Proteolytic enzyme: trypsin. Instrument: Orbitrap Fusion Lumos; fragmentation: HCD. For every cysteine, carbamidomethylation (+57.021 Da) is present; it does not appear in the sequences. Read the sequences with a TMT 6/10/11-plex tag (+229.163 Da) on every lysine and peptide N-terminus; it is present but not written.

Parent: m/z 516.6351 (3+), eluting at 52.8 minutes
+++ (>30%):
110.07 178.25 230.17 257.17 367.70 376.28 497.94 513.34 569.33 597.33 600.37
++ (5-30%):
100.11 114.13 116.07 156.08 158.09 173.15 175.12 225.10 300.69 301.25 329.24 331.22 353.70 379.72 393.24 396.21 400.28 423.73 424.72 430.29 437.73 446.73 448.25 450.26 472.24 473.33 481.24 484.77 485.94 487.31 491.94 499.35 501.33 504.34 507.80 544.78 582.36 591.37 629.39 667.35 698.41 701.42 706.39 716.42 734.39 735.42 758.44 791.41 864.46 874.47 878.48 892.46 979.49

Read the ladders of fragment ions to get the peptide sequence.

The precursor has m/z 516.6351 and charge 3+, which gives a neutral mass of 1546.883 Da.

Reading the y ions from the C-terminus, with water plus a proton (19.018) as the start:
y1 376.28: +357.26 = K(+229.16)
y2 504.34: +128.06 = Q
y3 591.37: +87.03 = S
y5 735.42: +144.05 = a mass that would fit G + S
End of the y ladder to MH+: 812.47 = a gap (residues unknown)

b series, reading in from the N-terminus, initial value a proton (1.007):
b1 331.22: +330.21 = T with the terminal +229.16
b2 430.29: +99.07 = V
b3 501.33: +71.04 = A
b4 629.39: +128.06 = Q
b5 716.42: +87.03 = S

b 716.42 plus y 735.42 differs from the neutral mass plus two protons by 97.06 = P

These steps get as far as TVAQSP{144.05}SQK, leaving the gaps open.

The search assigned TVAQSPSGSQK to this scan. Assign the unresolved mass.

SG weighs 144.053, for the gap of 144.05.
The whole peptide comes to 1546.872 Da, against 1546.883 measured.

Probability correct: 0.99
Assigned peaks: {"cleaved tag": 230.17, "b1": 331.22, "y1": 376.28, "b2": 430.29, "a3": 473.33, "y2-NH3": 487.31, "b3": 501.33, "y2": 504.34, "y3": 591.37, "b4": 629.39, "b5-H2O": 698.41, "b5": 716.42, "y5": 735.42}